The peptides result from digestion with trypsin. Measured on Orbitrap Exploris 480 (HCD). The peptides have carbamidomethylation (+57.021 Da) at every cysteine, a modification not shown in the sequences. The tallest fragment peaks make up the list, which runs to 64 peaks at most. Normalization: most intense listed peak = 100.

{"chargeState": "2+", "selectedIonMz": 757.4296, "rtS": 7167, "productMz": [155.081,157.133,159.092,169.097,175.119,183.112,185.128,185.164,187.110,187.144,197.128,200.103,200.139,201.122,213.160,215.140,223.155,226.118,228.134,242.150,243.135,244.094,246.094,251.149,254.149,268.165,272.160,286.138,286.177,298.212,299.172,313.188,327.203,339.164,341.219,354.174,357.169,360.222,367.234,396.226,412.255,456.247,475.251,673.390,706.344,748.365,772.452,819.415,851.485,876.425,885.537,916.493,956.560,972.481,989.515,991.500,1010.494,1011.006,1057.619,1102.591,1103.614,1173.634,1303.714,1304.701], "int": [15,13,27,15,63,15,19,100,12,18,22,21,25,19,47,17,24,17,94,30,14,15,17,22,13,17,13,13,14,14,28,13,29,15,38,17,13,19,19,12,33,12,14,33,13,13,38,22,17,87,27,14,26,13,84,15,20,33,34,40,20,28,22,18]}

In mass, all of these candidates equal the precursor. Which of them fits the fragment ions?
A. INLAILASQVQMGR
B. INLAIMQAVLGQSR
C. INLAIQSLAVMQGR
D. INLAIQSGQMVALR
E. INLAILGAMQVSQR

Chosen: E (INLAILGAMQVSQR). Number of matched b and y ions: 8 for A, 7 for B, 7 for C, 7 for D and 10 for E.

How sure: 99%
Identified fragments:
y1: 175.119
a2: 200.139
b2: 228.134
internal LGA: 242.150
internal LAI: 298.212
internal NLA: 299.172
b3: 341.219
b4: 412.255
y6: 748.365
y7: 819.415
y8: 876.425
y9-17: 972.481
y9: 989.515
y10: 1102.591
y11: 1173.634